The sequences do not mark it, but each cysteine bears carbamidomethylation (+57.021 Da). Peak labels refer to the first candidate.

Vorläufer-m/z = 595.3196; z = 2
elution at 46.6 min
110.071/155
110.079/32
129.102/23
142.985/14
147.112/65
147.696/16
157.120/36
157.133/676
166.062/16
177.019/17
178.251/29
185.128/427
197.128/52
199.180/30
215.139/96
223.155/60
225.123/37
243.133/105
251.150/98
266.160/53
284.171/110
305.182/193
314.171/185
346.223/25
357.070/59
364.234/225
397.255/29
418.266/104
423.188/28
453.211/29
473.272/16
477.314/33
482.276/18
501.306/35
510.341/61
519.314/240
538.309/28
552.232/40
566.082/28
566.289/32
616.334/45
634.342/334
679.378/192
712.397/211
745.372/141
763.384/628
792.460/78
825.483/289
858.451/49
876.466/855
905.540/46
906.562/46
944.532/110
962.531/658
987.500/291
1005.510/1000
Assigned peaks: 129.102 = y1-H2O, 147.112 = y1, 157.133 = a2, 185.128 = b2, 197.128 = internal TL-H2O, 215.139 = internal TL, 225.123 = internal LE-H2O, 243.133 = internal LE, 305.182 = y3, 314.171 = b3, 418.266 = y4, 501.306 = y5-H2O, 519.314 = y5, 616.334 = y6-H2O, 634.342 = y6, 745.372 = y7-H2O, 763.384 = y7, 858.451 = y8-H2O, 876.466 = y8, 987.500 = y9-H2O, 1005.510 = y9
Proposed sequence: ALELEDTLGTK
Estimated confidence: high, 99%
Alternatives: none found
Modified residues: none | Theoretical neutral mass: 1188.6238 Da | Precursor error: +0.7 ppm | Matched intensity: 65% | Bonds covered: 8 of 10 | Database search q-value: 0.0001 | Order not fixed by the main ion series: A1-L2, G9-T10

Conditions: Sample source (organism): Staphylococcus aureus. Digestion: trypsin. Acquisition instrument: Orbitrap Fusion Lumos.